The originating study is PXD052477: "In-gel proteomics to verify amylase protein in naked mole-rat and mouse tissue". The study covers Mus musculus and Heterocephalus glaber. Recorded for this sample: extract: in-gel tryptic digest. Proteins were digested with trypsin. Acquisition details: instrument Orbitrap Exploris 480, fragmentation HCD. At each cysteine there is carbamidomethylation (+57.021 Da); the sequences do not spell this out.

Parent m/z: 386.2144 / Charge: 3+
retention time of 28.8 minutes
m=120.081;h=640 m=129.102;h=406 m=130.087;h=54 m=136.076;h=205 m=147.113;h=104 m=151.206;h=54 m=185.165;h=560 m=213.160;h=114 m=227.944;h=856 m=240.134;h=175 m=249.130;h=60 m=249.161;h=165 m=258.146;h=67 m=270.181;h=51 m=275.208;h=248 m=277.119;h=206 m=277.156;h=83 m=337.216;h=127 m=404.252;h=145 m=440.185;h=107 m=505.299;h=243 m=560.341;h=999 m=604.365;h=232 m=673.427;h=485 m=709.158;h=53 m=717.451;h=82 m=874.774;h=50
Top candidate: FEYIVTEKK
Match probability: 99%
Modifications: none | Calculated monoisotopic mass: 1155.6176 Da | Precursor error: +3.3 ppm | Cleavages seen: 7 of 8 | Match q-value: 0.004 | Neutral mass: 1155.621 Da
Interpreted peaks: [(147.11, "y1 +K"), (275.21, "y2 +K"), (404.25, "y3 +E"), (505.30, "y4 +T"), (604.37, "y5 +V"), (717.45, "y6 +I"), (277.12, "b2 +FE"), (440.19, "b3 +Y"), (129.10, "y1-H2O"), (130.09, "y1-NH3"), (120.08, "F immonium"), (136.08, "Y immonium")]